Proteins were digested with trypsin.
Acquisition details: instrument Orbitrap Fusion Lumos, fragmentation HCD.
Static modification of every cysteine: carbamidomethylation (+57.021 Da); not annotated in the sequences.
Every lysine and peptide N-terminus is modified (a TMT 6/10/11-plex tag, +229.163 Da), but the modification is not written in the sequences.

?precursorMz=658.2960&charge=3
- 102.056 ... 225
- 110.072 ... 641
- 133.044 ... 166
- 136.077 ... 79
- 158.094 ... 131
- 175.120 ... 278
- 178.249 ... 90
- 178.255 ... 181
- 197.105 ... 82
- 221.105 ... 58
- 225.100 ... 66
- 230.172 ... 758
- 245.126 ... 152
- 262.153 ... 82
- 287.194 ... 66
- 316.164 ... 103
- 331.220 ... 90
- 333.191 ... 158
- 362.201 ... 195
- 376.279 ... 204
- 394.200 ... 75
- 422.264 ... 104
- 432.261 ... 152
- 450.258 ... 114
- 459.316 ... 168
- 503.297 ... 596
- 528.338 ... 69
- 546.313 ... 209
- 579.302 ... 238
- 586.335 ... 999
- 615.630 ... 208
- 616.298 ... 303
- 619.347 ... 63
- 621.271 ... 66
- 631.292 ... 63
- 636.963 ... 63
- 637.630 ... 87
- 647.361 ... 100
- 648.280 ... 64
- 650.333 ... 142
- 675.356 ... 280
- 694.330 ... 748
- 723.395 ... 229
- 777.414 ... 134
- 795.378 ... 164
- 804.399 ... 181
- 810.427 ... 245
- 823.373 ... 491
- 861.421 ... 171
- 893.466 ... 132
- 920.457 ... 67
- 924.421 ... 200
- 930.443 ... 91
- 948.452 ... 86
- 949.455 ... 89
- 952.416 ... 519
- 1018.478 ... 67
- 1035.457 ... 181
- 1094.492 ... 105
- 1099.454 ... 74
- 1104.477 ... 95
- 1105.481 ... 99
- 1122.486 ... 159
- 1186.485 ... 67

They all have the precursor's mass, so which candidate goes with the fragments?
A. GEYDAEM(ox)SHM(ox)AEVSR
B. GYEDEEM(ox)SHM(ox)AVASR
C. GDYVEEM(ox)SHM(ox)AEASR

Best fit: B

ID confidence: 99%
Peak assignments: 102.06 (imm(E)); 110.07 (imm(H)); 136.08 (imm(Y)); 158.09 (y1-17); 175.12 (y1); 197.11 (int SH-28); 225.10 (int SH); 230.17 (cleaved tag); 245.13 (y2-17); 262.15 (y2); 287.19 (b1); 316.16 (y3-17); 333.19 (y3); 362.20 (y7-64^2); 394.20 (y7^2); 422.26 (a2); 432.26 (y4); 450.26 (b2); 503.30 (y5); 579.30 (b3); 586.34 (y6-64); 636.96 (parent-64^3); 650.33 (y6); 694.33 (b4); 723.40 (y7-64); 795.38 (a5); 810.43 (y8-64); 823.37 (b5); 924.42 (a6); 952.42 (b6); 1035.46 (b7-64); 1099.45 (b7); 1122.49 (b8-64); 1186.49 (b8)